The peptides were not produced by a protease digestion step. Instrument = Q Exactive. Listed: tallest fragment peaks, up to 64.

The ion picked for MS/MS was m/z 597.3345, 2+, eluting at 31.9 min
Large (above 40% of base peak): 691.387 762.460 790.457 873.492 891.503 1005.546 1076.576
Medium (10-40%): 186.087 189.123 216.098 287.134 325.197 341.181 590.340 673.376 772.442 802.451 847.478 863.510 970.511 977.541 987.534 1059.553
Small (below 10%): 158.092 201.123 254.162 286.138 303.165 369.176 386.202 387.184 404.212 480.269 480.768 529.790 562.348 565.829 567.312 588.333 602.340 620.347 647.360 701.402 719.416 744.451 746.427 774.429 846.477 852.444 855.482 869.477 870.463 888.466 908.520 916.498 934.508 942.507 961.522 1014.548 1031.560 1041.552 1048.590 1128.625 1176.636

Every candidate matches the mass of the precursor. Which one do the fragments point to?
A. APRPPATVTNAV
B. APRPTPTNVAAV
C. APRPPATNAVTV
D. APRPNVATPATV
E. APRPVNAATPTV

Final answer: A, APRPPATVTNAV. Matched ions (b and y): 11 for A, 7 for B, 5 for C, 3 for D and 3 for E.

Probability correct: 99%
Labelled peaks: {"158.09": "int(NA-CO)", "186.09": "int(NA)", "189.12": "y2", "201.12": "int(TV)", "216.10": "int(TN)", "254.16": "int(PR)", "286.14": "y3-NH3", "287.13": "int(TNA)", "303.17": "y3", "325.20": "b3", "386.20": "y4-H2O", "387.18": "y4-NH3", "404.21": "y4", "529.79": "b11-H2O++", "562.35": "a6", "567.31": "int(PPATVT)", "588.33": "precursor-H2O++", "590.34": "b6", "620.35": "int(PRPPAT)", "673.38": "b7-H2O", "691.39": "b7", "762.46": "a8", "772.44": "b8-H2O", "790.46": "b8", "852.44": "y9-NH3", "863.51": "a9", "869.48": "y9", "873.49": "b9-H2O", "891.50": "b9", "987.53": "b10-H2O", "1005.55": "b10", "1048.59": "a11", "1059.55": "b11-NH3", "1076.58": "b11"}